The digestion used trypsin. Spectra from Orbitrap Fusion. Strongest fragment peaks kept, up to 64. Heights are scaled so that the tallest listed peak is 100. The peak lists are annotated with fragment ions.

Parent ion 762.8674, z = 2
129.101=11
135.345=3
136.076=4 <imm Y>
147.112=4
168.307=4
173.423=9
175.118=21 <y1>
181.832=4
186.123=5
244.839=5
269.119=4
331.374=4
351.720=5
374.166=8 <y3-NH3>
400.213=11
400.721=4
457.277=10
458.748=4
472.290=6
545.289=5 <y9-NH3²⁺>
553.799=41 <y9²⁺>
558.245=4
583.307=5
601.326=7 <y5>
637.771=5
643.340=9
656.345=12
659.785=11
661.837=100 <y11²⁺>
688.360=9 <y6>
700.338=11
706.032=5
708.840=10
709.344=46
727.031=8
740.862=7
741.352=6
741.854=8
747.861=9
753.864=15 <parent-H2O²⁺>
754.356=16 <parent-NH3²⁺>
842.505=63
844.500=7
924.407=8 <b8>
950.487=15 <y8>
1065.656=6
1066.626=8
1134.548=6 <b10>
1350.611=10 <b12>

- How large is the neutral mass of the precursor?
  Taking the proton mass 1.00728 off the m/z and then multiplying by 2 gives 1523.720 Da.

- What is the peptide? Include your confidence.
  1) SDTDRYVSPLSER | 99%

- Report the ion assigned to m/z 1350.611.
  The peak at m/z 1350.611 belongs to b12, i.e. the first 12 residues (SDTDRYVSPLSE), charge 1+.

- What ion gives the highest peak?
  m/z 661.837 is y11²⁺: the last 11 residues (TDRYVSPLSER), charge 2+.